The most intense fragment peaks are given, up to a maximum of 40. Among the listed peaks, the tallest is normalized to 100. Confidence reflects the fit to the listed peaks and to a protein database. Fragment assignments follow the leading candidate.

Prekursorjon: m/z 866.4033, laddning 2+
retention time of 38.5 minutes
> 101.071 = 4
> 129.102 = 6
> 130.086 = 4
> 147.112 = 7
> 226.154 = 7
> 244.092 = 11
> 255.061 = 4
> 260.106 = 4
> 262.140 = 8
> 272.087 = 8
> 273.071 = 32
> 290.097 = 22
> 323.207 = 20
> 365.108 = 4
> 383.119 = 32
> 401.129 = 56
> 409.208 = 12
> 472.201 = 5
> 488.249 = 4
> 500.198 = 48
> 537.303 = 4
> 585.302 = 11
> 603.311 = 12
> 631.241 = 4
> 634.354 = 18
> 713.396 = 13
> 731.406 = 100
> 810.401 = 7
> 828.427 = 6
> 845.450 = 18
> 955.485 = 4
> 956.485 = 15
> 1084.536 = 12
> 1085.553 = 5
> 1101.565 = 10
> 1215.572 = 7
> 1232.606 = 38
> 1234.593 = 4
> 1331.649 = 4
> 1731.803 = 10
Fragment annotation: {"147.112": "y1 +K", "262.140": "y2 +D", "409.208": "y3 +F", "537.303": "y4 +K", "634.354": "y5 +P", "731.406": "y6 +P", "845.450": "y7 +N", "1101.565": "y9 +QQ", "1232.606": "y10 +M", "273.071": "b2 +(+27.99)-ED", "401.129": "b3 +Q", "500.198": "b4 +V", "631.241": "b5 +M", "129.102": "y1-H2O", "130.086": "y1-NH3", "713.396": "y6-H2O", "828.427": "y7-NH3", "956.485": "y8-NH3", "1084.536": "y9-NH3", "1215.572": "y10-NH3", "255.061": "b2-H2O", "383.119": "b3-H2O", "472.201": "a4", "1731.803": "p", "226.154": "internal-PK", "244.092": "internal-DQ", "260.106": "internal-MQ", "323.207": "internal-PPK", "488.249": "internal-PKFD", "585.302": "internal-PPKFD", "101.071": "immonium Q"}
Top candidate: (+27.99)-EDQVMQQNPPKFDK
ID confidence: 0.90
Also possible: none close
Modifications: formylation on the N-terminus; Calculated monoisotopic mass: 1730.7934 Da; Backbone bonds with an ion: 11 of 13; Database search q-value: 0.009; Stretches of unproven order: E1-D2

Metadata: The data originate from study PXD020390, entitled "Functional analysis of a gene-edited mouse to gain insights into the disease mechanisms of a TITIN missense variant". Sample species: Mus musculus. Sample details: material: heart. Proteolysis was carried out with trypsin. Spectrometer: Q Exactive.